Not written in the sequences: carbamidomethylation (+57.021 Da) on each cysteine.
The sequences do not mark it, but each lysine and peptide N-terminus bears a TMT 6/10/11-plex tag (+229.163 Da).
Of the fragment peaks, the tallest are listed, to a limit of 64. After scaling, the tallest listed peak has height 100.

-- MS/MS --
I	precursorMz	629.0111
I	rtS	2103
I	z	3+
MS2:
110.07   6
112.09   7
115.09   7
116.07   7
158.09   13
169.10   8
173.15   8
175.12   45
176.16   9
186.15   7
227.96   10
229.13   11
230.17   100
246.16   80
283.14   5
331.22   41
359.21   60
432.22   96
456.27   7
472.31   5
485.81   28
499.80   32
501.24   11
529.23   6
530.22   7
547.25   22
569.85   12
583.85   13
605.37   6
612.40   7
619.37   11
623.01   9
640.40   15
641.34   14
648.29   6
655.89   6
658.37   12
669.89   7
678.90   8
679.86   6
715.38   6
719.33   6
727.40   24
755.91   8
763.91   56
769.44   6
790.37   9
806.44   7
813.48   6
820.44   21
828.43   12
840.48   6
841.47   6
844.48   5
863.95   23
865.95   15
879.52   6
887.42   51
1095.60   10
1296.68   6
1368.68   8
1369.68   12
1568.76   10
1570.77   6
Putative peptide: EPANKPAATN(deam)GEAR (prob. 99%)
Monoisotopic mass: 1884.0107 Da | Precursor error: +0.4 ppm | Bond coverage: 13 of 13 | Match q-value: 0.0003 | From protein: GEO05313p1 (Dmel\CG1943, Q9VI56) | Location: 91-104 | Taxon: Drosophila melanogaster
Fragment matches: y_1 at 175.12; y_2 at 246.16; y_4 at 432.22; y_5 at 547.25; y_6 at 648.29; y_7 at 719.33; y_8 at 790.37; y_9 at 887.42; y_11++ at 679.86; y_12++ at 715.38; y_13++ at 763.91; b_1 at 359.21; b_2 at 456.27; b_4 at 641.34; b_5++ at 499.80; b_7++ at 583.85; b_8++ at 619.37; b_9++ at 669.89; b_10++ at 727.40; b_11++ at 755.91; b_12++ at 820.44; y_1-NH3 at 158.09; y_2-NH3 at 229.13; y_5-H2O at 529.23; y_5-NH3 at 530.22; a_1 at 331.22; precursor-H2O+++ at 623.01; internal-PA at 169.10; internal-PAN at 283.14; internal-NK at 472.31; internal-PANK at 640.40; immonium R-NH3 at 112.09; intact tag at 230.17

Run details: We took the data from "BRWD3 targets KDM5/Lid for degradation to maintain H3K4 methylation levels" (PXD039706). Sample species: Drosophila melanogaster. Experimental condition: material: embryos; time: 18-24 h after egg laying; extract: anti-HA immunoprecipitation; mixed conditions: BRWD3-HA IP and Oregon-R control IP, 3 replicates each. The digestion used trypsin. Mass spectrometer: Orbitrap Fusion. Fragmentation method: HCD.